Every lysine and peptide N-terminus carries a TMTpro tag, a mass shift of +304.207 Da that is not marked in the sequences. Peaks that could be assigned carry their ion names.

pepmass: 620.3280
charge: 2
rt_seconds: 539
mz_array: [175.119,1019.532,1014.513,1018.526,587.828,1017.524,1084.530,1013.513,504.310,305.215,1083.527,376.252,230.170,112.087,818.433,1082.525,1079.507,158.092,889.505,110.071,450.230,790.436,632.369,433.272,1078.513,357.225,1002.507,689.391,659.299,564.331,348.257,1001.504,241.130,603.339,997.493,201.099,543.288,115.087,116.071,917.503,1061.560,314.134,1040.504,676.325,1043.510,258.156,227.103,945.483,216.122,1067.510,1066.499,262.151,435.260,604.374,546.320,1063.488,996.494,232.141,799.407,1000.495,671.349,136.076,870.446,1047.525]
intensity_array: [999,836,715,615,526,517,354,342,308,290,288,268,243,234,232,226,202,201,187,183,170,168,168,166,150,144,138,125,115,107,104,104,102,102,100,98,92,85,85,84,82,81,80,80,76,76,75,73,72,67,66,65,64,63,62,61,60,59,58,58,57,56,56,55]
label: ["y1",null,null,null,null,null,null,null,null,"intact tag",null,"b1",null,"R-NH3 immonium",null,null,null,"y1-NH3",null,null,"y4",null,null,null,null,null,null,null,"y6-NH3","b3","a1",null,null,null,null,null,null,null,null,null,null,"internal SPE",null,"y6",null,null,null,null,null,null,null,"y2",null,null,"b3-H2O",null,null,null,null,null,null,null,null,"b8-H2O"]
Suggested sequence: ATSPESTSR, probability 0.99
PTMs: only the fixed ones; Chemical formula: C44[13C]7H87N13[15N]2O20; Precursor error: -1.0 ppm; Matched intensity: 24%; Bond coverage: 5 of 8; Source protein: Formin-binding protein 4 (FNBP4, Q8N3X1); Position in protein: 462-470; Species: Homo sapiens; Neutral mass: 1238.641 Da

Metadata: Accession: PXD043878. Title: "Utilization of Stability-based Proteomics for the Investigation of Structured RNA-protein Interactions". Sampled organism(s): Homo sapiens. Experimental condition: strain: LNCaP; material: nuclear lysate. Enzyme used for proteolysis: trypsin. Instrument and fragmentation method: Orbitrap Exploris 480, HCD.